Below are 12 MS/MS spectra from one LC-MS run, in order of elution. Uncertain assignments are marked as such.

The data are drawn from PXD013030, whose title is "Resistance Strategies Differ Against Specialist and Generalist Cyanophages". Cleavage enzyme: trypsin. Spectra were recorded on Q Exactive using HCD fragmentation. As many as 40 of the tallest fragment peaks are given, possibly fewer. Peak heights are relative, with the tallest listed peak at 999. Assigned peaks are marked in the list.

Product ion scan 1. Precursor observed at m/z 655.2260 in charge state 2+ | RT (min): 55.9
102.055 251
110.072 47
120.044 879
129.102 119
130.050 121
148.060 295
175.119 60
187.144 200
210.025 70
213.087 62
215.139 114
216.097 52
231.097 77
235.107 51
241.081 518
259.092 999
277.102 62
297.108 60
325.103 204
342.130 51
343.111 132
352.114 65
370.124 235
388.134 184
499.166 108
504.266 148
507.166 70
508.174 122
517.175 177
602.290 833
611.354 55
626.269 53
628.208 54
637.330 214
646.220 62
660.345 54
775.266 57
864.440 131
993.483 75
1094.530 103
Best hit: none found
Observed mass: 1308.437 Da

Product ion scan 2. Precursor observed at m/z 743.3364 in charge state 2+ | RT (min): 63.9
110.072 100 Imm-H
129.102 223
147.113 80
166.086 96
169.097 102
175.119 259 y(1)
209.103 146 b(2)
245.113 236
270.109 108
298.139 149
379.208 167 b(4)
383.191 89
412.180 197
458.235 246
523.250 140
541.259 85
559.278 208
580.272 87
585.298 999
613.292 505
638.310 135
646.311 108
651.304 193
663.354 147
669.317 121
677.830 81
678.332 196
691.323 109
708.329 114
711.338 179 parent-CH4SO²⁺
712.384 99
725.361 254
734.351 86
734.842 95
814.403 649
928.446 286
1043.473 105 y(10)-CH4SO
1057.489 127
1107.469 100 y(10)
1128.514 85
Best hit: HAGLPDSAM(ox)ESAQR
Reliability: probable, 90%
Formula: C59H96N20O23S
Monoisotopic mass: 1484.6678 Da
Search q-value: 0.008
Observed mass: 1484.658 Da

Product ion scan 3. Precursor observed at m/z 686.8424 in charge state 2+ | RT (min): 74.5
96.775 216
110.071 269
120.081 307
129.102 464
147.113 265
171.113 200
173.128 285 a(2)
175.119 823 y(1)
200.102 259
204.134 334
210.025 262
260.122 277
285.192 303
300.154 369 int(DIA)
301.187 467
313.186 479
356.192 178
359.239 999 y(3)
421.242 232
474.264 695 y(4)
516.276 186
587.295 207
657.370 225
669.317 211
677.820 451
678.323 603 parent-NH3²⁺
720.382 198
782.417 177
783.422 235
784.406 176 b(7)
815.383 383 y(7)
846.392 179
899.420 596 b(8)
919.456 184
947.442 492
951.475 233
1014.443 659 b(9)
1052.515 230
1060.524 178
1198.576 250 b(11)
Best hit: SLSNRPEDDIAR
Reliability: probable, 90%
Formula: C55H93N19O22
Monoisotopic mass: 1371.6743 Da
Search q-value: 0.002
Observed mass: 1371.670 Da

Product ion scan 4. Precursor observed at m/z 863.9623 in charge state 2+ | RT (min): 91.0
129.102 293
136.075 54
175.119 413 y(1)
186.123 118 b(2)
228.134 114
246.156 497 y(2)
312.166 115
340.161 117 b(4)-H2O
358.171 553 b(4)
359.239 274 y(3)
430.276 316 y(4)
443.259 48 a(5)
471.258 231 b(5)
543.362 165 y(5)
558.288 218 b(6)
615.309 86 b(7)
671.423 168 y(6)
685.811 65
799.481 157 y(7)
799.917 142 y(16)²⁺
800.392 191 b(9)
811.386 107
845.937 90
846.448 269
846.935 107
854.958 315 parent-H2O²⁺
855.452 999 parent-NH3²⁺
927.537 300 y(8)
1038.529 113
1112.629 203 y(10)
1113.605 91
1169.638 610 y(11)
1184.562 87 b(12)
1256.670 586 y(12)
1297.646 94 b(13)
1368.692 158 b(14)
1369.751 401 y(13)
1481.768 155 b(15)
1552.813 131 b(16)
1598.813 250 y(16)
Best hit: KGGDLSGGQQQQLAIAR
Reliability: secure, 99%
Formula: C71H123N25O25
Monoisotopic mass: 1725.9122 Da
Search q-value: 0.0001
Observed mass: 1725.910 Da

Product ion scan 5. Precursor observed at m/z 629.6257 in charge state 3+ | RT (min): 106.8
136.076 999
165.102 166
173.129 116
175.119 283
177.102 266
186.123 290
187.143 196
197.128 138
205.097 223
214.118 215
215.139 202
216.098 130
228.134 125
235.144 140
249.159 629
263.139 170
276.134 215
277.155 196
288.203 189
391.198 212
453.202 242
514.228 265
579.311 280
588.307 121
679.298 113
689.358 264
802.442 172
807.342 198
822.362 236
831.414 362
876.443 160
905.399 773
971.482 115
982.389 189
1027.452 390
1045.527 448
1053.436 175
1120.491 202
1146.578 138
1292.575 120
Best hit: no confident match
Observed mass: 1885.855 Da

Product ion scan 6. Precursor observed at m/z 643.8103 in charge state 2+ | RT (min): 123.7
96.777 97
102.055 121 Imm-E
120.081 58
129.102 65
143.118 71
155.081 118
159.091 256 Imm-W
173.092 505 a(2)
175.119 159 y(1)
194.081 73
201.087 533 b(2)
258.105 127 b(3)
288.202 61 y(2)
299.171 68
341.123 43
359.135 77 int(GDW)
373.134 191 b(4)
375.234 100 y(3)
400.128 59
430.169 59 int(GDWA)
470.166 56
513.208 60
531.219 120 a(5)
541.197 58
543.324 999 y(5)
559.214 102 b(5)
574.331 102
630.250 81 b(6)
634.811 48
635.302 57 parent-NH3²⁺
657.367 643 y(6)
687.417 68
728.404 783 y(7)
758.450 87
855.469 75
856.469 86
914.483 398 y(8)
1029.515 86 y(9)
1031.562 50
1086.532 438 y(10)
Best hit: AEGDWANPASIR
Reliability: secure, 99%
Formula: C55H83N17O19
Monoisotopic mass: 1285.6051 Da
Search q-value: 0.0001
Observed mass: 1285.606 Da

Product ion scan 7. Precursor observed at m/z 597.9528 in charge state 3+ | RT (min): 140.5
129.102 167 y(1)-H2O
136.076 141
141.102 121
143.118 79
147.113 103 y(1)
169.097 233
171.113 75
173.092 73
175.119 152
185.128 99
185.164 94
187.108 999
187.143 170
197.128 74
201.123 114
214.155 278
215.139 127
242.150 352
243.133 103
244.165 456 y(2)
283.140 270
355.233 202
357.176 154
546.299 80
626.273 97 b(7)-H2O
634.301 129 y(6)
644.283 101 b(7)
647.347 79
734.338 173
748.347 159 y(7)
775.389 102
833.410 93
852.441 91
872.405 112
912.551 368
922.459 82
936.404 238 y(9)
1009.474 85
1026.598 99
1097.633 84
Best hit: GADTGLEIVGMNSTSDPK
Reliability: probable, 90%
Formula: C73H122N20O30S
Monoisotopic mass: 1790.8356 Da
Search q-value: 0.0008
Observed mass: 1790.837 Da

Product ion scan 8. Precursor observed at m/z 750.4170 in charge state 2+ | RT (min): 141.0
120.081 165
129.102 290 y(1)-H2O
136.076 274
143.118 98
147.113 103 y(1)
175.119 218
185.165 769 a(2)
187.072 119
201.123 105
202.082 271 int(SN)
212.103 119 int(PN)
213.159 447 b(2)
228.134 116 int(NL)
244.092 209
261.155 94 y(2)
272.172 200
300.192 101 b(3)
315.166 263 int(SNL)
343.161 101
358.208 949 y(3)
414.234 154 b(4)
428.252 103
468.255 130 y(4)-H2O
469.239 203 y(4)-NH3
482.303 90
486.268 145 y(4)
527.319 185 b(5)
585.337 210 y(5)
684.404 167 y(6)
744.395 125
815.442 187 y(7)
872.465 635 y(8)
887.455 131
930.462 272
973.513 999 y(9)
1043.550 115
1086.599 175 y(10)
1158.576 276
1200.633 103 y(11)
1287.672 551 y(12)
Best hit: LVSNLTGMVVQPNK
Reliability: secure, 99%
Formula: C65H114N18O20S
Monoisotopic mass: 1498.8177 Da
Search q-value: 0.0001
Observed mass: 1498.819 Da

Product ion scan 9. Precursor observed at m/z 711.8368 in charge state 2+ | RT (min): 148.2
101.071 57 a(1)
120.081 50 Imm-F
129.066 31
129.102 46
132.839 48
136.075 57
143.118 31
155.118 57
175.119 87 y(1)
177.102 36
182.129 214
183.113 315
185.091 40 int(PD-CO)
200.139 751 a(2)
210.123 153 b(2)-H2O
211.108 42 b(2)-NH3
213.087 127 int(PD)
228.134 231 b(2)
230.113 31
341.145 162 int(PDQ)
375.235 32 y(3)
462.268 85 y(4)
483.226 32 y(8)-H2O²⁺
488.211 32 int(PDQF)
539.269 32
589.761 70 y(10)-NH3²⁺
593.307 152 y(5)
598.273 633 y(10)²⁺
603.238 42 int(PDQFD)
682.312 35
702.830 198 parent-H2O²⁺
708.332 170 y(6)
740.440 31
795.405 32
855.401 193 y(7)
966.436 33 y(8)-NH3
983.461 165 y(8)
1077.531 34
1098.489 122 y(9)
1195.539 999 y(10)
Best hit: QVPDQFDMSSLR
Reliability: secure, 99%
Formula: C60H95N17O21S
Monoisotopic mass: 1421.6609 Da
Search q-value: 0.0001
Observed mass: 1421.659 Da

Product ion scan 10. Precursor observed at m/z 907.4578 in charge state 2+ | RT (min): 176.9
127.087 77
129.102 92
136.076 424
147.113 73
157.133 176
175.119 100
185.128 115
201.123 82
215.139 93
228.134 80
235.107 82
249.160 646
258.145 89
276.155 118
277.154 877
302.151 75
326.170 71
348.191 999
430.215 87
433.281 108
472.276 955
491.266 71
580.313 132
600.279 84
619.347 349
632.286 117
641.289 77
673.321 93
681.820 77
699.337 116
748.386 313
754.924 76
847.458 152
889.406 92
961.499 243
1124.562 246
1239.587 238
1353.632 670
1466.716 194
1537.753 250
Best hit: unassigned
Observed mass: 1812.901 Da

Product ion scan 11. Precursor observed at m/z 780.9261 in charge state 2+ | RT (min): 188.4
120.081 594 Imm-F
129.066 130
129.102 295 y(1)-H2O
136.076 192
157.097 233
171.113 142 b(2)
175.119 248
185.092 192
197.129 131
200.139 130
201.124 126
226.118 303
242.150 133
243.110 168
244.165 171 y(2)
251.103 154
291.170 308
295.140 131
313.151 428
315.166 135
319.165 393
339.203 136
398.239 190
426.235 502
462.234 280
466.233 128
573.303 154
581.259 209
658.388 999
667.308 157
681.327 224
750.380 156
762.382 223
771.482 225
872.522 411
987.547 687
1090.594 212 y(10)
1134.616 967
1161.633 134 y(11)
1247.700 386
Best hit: IGTQAFEVIGVMAPK
Reliability: probable, 90%
Formula: C71H117N17O20S
Monoisotopic mass: 1559.8382 Da
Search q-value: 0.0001
Observed mass: 1559.838 Da

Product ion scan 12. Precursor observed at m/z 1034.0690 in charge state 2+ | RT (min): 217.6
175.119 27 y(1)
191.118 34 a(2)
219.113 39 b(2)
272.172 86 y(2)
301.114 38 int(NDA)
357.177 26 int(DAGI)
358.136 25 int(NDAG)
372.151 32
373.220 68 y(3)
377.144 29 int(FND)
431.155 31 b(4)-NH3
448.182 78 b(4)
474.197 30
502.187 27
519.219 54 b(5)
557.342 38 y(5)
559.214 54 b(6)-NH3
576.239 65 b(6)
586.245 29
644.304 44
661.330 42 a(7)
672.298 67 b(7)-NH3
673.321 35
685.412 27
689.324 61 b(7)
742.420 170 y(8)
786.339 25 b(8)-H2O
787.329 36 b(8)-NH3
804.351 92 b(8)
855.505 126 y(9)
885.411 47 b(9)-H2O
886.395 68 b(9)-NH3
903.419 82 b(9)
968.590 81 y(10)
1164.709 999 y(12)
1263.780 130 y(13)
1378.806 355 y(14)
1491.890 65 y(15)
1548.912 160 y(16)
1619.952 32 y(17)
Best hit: AFNDAGIDVPVILGGAALTPR
Reliability: secure, 99%
Formula: C93H151N25O28
Monoisotopic mass: 2066.1160 Da
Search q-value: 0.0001
Observed mass: 2066.123 Da